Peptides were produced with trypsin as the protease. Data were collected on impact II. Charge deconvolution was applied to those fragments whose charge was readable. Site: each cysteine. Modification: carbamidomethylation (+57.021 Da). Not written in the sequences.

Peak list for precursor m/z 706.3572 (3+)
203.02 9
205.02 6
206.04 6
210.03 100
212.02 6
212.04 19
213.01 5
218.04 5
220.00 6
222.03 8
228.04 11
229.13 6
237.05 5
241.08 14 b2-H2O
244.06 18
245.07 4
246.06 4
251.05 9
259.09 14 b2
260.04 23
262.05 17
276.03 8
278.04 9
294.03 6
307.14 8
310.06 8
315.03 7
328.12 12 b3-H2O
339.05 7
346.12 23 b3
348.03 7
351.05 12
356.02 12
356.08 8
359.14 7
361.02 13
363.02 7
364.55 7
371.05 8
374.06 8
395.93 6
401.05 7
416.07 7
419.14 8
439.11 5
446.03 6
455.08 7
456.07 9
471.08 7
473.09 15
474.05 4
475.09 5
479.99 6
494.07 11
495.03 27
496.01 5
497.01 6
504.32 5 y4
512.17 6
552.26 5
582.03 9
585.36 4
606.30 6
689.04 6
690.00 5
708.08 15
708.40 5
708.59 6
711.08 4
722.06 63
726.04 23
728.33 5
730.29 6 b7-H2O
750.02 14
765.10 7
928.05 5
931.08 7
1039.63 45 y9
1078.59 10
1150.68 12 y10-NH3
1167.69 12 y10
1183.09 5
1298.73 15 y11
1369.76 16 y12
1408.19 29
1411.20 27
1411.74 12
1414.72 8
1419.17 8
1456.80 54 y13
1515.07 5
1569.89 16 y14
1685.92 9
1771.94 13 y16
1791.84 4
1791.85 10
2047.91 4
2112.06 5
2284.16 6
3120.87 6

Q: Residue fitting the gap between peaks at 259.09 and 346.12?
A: Delta = 87.03; match: serine (S) (residue mass 87.03).

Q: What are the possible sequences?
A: (+42.01)-SESSDISAMQPVNPKPFLK
Match probability: 99%
Competing matches: none